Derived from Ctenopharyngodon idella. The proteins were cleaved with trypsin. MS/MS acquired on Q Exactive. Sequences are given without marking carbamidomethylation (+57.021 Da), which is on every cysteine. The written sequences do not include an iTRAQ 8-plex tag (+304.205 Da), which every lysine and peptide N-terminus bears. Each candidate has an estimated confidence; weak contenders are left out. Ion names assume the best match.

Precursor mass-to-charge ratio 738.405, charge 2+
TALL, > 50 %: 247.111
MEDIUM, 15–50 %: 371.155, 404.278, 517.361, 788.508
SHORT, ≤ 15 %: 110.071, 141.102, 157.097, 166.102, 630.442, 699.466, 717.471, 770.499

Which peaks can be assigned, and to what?
mz,ion
247.111,y2 +PM
404.278,b1 +V
517.361,b2 +I
630.442,b3 +I
717.471,b4 +S
788.508,b5 +A
699.466,b4-H2O
770.499,b5-H2O
371.155,int. PSAD

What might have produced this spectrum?
VIISAPSADAPM [confident, 99%]